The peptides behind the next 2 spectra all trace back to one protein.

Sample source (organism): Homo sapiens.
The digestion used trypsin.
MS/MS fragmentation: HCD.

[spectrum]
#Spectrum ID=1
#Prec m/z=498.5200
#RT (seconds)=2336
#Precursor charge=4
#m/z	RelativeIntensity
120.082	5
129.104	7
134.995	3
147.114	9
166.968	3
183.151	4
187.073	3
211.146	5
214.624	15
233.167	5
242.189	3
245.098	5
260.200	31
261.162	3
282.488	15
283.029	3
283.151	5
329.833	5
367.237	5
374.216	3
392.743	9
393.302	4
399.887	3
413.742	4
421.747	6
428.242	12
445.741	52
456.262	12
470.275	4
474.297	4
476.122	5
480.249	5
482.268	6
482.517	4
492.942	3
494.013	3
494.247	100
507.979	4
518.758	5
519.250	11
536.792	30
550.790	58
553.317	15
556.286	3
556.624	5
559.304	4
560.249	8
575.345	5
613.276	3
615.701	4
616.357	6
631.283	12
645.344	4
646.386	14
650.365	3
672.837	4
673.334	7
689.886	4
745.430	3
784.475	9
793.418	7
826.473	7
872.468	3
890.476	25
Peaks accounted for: 494.247 -> b9-17^2 | 550.790 -> b10-17^2 | 445.741 -> b8^2 | 260.200 -> y2 | 890.476 -> b8 | 214.624 -> b3^2 | 646.386 -> y6 | 428.242 -> b3 | 147.114 -> y1 | 793.418 -> b7 | 129.104 -> y1-18 | 575.345 -> y5 | 211.146 -> int. LP | 183.151 -> int. LP-28 | 559.304 -> b10^2 | 474.297 -> y4 | 494.013 -> parent-18^4 | 242.189 -> y2-18 | 872.468 -> b8-18
Peptide call: RRDPPNGPNLPMATVDIK, very high

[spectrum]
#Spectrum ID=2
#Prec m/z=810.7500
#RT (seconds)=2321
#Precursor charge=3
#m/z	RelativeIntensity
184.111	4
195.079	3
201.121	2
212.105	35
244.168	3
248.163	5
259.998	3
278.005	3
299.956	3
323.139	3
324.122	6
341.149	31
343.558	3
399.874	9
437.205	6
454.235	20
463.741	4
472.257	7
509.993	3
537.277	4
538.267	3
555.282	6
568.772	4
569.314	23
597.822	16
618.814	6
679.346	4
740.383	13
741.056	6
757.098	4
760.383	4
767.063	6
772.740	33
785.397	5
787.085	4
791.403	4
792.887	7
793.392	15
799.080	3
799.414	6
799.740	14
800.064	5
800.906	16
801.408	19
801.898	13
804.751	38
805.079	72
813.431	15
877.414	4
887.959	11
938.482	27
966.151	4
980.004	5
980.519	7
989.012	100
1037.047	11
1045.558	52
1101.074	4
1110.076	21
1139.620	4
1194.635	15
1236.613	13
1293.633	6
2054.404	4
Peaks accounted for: 989.012 -> y17^2 | 805.079 -> parent-17^3 | 1045.558 -> y18^2 | 804.751 -> parent-18^3 | 212.105 -> b2 | 772.740 -> y20^3 | 341.149 -> b3 | 938.482 -> y16^2 | 569.314 -> y10^2 | 1110.076 -> y19^2 | 454.235 -> b4 | 801.408 -> b14-17^2 isotope | 800.906 -> b14-17^2 | 597.822 -> y11^2 | 813.431 -> y7 | 1194.635 -> y11 | 740.383 -> y19^3 | 1236.613 -> b10 | 887.959 -> y15^2 | 1037.047 -> y18-17^2 | 472.257 -> y4 | 324.122 -> b3-17 | 618.814 -> b10^2 | 1293.633 -> b11 | 437.205 -> b4-17 | 555.282 -> b5 | 980.004 -> b17^2 | 248.163 -> y2 | 1101.074 -> y19-18^2 | 184.111 -> a2 | 679.346 -> y12^2 | 537.277 -> b9^2 | 463.741 -> b8^2 | 323.139 -> b3-18 | 195.079 -> b2-17
Peptide call: NPEITTNRFYGPQVNNISHTK, very high

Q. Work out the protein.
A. Actin nucleation-promoting factor WASL (WASL, O00401).

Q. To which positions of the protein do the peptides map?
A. RRDPPNGPNLPMATVDIK (148-165), NPEITTNRFYGPQVNNISHTK (166-186).

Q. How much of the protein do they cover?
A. In residues: 39 of 505, or 8%.